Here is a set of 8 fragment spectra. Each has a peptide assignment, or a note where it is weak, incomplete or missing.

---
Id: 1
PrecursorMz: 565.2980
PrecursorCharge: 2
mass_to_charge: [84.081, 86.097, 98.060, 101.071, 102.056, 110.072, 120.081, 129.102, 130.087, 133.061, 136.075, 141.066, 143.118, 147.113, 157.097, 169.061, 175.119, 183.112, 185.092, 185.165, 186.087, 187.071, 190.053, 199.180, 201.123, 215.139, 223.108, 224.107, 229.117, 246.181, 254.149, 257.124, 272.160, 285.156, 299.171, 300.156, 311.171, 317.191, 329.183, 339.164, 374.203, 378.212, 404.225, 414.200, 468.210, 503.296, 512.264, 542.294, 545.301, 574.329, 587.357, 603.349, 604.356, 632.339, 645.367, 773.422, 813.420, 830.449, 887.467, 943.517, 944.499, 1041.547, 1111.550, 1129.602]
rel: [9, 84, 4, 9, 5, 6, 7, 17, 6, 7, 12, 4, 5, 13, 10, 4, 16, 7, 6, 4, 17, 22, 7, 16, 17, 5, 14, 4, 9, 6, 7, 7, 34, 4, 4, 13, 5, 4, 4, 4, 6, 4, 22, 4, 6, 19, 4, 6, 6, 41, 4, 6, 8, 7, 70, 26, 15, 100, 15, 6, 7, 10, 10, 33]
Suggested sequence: AN(+0.98)LGQAAVSAAR [90%]
Cleavages seen: 9 of 11
Ions assigned: 830.449 [y(9)]; 86.097 [immonium L/I]; 645.367 [y(7)]; 574.329 [y(6)]; 272.160 [a(3)]; 1129.602 [p]; 773.422 [y(8)]; 187.071 [b(2)]; 404.225 [y(4)]; 503.296 [y(5)]; 186.087 [int GQ]; 201.123 [int N(+0.98)L-CO]; 175.119 [y(1)]; 813.420 [b(9)]; 300.156 [b(3)]; 1041.547 [y(11)-NH3]; 229.117 [int N(+0.98)L]; 101.071 [immonium Q]; 257.124 [int GQA]; 943.517 [y(10)]; 468.210 [b(5)-NH3]; 169.061 [b(2)-H2O]; 378.212 [y(8)-H2O++]; 317.191 [y(3)]; 414.200 [int N(+0.98)LGQ]; 339.164 [b(4)-H2O]; 329.183 [int AAVS]; 299.171 [int LGQ]

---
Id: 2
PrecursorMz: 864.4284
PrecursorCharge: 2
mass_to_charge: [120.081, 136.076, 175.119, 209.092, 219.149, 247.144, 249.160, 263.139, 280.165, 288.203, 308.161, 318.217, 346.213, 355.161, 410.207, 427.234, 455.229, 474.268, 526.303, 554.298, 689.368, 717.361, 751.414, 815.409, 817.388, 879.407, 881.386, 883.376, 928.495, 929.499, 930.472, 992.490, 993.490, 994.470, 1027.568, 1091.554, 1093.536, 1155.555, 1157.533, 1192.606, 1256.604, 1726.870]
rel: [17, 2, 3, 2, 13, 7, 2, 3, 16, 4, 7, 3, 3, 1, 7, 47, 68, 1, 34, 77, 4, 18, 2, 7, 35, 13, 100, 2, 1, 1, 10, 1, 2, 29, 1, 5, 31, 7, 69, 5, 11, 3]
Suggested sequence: QPVFVYIPM(+31.99)M(+15.99)GELR [85%]
Cleavages seen: 7 of 13
Ions assigned: 881.386 [y(7)]; 554.298 [b(5)-NH3]; 1157.533 [y(9)]; 455.229 [b(4)-NH3]; 817.388 [y(7)-CH4SO]; 1093.536 [y(9)-CH4SO]; 994.470 [y(8)]; 717.361 [b(6)-NH3]; 120.081 [immonium F]; 219.149 [int VF-CO]; 1256.604 [y(10)]; 930.472 [y(8)-CH4SO]; 247.144 [int VF]; 308.161 [b(3)-NH3]; 410.207 [int FVY]; 1192.606 [y(10)-CH4SO]; 288.203 [y(2)]; 175.119 [y(1)]; 263.139 [int VY]; 346.213 [int VFV]; 136.076 [immonium Y]; 209.092 [b(2)-NH3]; 474.268 [y(4)]

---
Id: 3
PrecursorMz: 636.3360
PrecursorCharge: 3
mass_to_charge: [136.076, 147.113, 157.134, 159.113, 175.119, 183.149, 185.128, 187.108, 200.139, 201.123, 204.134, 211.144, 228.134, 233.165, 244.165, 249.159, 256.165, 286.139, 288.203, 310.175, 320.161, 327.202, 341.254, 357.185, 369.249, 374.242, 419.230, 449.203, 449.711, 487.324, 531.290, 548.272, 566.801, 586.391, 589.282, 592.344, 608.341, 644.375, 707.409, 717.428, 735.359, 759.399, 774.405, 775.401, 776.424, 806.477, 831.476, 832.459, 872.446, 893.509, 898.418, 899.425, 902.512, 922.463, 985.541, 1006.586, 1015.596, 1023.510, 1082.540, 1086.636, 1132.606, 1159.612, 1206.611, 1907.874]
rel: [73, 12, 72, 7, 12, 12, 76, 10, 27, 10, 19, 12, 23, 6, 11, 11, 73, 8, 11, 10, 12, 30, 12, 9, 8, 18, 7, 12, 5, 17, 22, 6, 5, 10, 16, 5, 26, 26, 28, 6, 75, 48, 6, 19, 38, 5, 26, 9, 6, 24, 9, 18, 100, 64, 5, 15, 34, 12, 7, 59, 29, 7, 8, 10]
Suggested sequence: NLVYK(+27.99)EPLYDINELR [85%]
Cleavages seen: 10 of 14
Ions assigned: 136.076 [immonium Y]; 922.463 [y(7)]; 759.399 [y(6)]; 327.202 [b(3)]; 1132.606 [y(9)]; 200.139 [a(2)]; 644.375 [y(5)]; 228.134 [b(2)]; 531.290 [y(4)]; 775.401 [b(6)]; 449.203 [int YK(+27.99)E]; 175.119 [y(1)]; 288.203 [y(2)]; 310.175 [b(3)-NH3]; 419.230 [int VYK(+27.99)]; 548.272 [int VYK(+27.99)E]; 872.446 [b(7)]; 985.541 [b(8)]; 566.801 [y(9)++]

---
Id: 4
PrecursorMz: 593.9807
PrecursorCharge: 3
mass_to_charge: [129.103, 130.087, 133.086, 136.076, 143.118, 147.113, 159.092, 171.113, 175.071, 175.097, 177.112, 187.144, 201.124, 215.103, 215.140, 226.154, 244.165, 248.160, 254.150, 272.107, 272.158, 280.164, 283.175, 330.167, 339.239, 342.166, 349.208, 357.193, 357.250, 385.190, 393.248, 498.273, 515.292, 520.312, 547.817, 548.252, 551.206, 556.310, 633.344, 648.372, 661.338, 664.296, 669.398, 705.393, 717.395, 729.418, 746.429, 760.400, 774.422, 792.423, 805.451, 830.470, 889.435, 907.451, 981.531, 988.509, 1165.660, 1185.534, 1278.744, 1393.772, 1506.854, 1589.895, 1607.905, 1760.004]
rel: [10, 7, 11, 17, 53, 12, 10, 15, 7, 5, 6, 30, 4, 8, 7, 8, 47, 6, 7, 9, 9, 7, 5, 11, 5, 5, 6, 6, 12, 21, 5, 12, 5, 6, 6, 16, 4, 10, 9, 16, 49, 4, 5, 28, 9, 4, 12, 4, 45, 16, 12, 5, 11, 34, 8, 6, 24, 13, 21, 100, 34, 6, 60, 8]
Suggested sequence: LPC(+71.04)IYLVDSGGAYLPK [70%]
Ions assigned: 661.338 [b(5)]; 244.165 [y(2)]; 774.422 [b(6)]; 907.451 [y(9)]; 705.393 [y(7)]; 385.190 [b(3)]; 136.076 [immonium Y]; 792.423 [y(8)]; 548.252 [int PC(+71.04)IY]; 648.372 [y(6)]; 147.113 [y(1)]; 357.250 [y(3)]; 498.273 [b(4)]; 746.429 [a(6)]; 889.435 [y(9)-H2O]; 129.103 [y(1)-H2O]; 633.344 [a(5)]; 226.154 [y(2)-H2O]; 130.087 [y(1)-NH3]; 357.193 [a(3)]; 520.312 [y(4)]; 988.509 [b(8)]; 339.239 [y(3)-H2O]

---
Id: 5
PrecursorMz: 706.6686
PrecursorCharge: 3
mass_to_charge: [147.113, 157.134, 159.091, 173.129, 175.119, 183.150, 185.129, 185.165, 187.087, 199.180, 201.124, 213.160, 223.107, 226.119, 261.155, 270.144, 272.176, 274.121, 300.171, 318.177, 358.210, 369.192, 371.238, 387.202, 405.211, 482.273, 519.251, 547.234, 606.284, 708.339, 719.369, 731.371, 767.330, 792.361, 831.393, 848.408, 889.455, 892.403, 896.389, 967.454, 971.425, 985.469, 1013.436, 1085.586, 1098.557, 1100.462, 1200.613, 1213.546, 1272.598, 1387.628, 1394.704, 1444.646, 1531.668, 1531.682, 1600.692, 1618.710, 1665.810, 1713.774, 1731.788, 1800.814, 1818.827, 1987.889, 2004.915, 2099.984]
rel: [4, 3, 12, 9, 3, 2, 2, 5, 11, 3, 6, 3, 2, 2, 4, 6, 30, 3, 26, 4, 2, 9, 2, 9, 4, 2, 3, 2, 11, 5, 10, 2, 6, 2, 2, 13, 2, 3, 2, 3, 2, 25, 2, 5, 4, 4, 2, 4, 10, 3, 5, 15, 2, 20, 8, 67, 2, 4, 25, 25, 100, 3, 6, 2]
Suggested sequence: LWSLSSGDC(+71.04)IHELSNSGNK [90%]
Cleavages seen: 18 of 18
Ions assigned: 1818.827 [y(17)]; 1618.710 [y(15)]; 272.176 [a(2)]; 300.171 [b(2)]; 1731.788 [y(16)]; 985.469 [y(9)]; 1800.814 [b(16)]; 1531.682 [y(14)]; 1444.646 [y(13)]; 848.408 [y(8)]; 159.091 [immonium W]; 606.284 [y(6)]; 719.369 [y(7)]; 1272.598 [y(11)]; 387.202 [b(3)]; 173.129 [int SL-CO]; 369.192 [b(3)-H2O]; 1600.692 [y(15)-H2O]; 2004.915 [y(18)]; 201.124 [int SL]; 405.211 [y(4)]; 147.113 [y(1)]; 1098.557 [y(10)]; 318.177 [y(3)]; 261.155 [y(2)]; 1713.774 [b(15)]; 967.454 [y(9)-H2O]; 892.403 [b(16)-NH3++]; 1387.628 [y(12)]; 519.251 [y(5)]; 1987.889 [y(18)-NH3]; 274.121 [int WS]; 831.393 [y(8)-NH3]; 731.371 [b(7)]; 482.273 [b(4)-H2O]

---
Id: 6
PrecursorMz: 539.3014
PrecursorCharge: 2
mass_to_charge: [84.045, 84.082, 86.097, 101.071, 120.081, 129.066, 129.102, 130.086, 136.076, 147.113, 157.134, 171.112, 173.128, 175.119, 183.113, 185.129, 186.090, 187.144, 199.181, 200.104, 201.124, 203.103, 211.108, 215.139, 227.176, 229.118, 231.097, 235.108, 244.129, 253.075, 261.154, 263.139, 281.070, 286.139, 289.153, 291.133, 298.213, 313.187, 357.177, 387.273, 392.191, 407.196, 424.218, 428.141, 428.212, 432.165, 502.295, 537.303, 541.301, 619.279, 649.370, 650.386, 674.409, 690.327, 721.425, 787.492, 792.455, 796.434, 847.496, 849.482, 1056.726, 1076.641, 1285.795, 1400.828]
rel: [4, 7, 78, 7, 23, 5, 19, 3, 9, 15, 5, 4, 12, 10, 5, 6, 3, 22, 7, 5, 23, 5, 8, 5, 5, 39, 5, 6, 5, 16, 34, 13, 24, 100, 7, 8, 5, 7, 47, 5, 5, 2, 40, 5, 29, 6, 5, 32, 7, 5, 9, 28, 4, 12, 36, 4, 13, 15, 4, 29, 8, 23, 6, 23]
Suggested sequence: (+27.99)-SLGAAIIYNK [85%]
Cleavages seen: 8 of 9
Ions assigned: 286.139 [b(3)]; 86.097 [immonium L/I]; 357.177 [b(4)]; 424.218 [y(3)]; 229.118 [b(2)]; 721.425 [y(6)]; 261.154 [y(2)]; 537.303 [y(4)]; 428.212 [b(5)]; 849.482 [y(8)]; 650.386 [y(5)]; 201.124 [a(2)]; 129.102 [y(1)-H2O]; 147.113 [y(1)]; 792.455 [y(7)]; 136.076 [immonium Y]; 211.108 [b(2)-H2O]; 541.301 [b(6)]; 84.082 [immonium K-NH3]; 199.181 [int II-CO]; 101.071 [int GA-CO]; 313.187 [int LGAA]; 185.129 [int AI]; 200.104 [int GAA]; 227.176 [int II]; 244.129 [y(2)-NH3]; 157.134 [int AI-CO]; 298.213 [int AII]; 129.066 [int GA]; 171.112 [int LG]; 130.086 [y(1)-NH3]; 407.196 [y(3)-NH3]

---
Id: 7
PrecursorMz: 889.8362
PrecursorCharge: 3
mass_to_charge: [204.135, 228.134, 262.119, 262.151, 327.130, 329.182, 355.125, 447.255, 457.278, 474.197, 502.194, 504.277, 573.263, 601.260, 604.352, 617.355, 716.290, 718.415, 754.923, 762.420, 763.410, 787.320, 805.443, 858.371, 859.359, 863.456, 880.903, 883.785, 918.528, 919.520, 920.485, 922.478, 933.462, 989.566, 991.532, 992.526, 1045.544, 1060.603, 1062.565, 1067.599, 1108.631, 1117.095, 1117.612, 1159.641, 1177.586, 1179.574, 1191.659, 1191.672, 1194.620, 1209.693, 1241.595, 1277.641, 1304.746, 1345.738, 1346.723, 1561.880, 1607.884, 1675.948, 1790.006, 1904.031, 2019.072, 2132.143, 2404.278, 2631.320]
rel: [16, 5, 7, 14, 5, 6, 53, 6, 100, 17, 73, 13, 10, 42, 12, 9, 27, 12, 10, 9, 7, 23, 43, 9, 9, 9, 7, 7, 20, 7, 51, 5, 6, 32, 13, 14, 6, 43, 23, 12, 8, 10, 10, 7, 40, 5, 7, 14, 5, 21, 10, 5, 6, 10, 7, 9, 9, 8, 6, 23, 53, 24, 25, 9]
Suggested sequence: KPVVNLGGETLTIGQ(+0.98)VAAISTIGNSVK [90%]
Cleavages seen: 12 of 26
Ions assigned: 805.443 [y(8)]; 1060.603 [y(11)]; 989.566 [y(10)]; 2404.278 [b(25)-H2O]; 1209.693 [b(12)]; 918.528 [y(9)]; 204.135 [b(4)-NH3++]; 1191.672 [b(12)-H2O]; 504.277 [y(5)]; 718.415 [y(7)]; 754.923 [b(15)++]; 1345.738 [y(14)]; 617.355 [y(6)]; 1607.884 [b(16)]; 1108.631 [b(11)]; 1159.641 [b(24)-NH3++]; 447.255 [y(4)]; 1304.746 [b(13)-H2O]; 228.134 [int LGG]

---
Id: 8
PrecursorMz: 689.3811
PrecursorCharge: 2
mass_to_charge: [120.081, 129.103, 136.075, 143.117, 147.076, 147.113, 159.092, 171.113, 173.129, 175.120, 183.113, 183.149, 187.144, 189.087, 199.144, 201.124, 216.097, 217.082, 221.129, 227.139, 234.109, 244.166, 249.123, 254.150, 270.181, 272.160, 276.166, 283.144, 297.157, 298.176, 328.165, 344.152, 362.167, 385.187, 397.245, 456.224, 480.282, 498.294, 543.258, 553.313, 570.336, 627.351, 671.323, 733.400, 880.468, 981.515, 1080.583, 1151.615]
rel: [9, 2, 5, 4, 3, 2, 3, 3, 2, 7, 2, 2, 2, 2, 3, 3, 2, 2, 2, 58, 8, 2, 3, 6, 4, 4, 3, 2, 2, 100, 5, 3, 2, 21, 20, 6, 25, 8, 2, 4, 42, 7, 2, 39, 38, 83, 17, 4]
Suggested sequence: (+27.99)-VVAVTFYPAGAVR [90%]
Cleavages seen: 7 of 12
Ions assigned: 298.176 [b(3)]; 981.515 [y(9)]; 227.139 [b(2)]; 570.336 [y(6)]; 733.400 [y(7)]; 880.468 [y(8)]; 480.282 [b(5)-H2O]; 397.245 [b(4)]; 1080.583 [y(10)]; 120.081 [immonium F]; 498.294 [b(5)]; 627.351 [b(6)-H2O]; 175.120 [y(1)]; 254.150 [int AVT-H2O]; 136.075 [immonium Y]; 1151.615 [y(11)]; 553.313 [y(6)-NH3]; 270.181 [a(3)]; 272.160 [int AVT]; 143.117 [int VA-CO]; 201.124 [int VT]; 199.144 [a(2)]; 171.113 [int VA]; 249.123 [int TF]; 173.129 [int VT-CO]; 297.157 [int PAGA]; 183.113 [int VT-H2O]; 221.129 [int TF-CO]

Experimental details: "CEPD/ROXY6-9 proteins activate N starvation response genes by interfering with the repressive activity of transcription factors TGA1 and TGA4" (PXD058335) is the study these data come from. This one is from Arabidopsis thaliana. Proteins were subjected to digestion with trypsin. Instrument: Q Exactive HF. Multiply charged fragments may be listed at their singly charged m/z, since the data were charge-deconvoluted.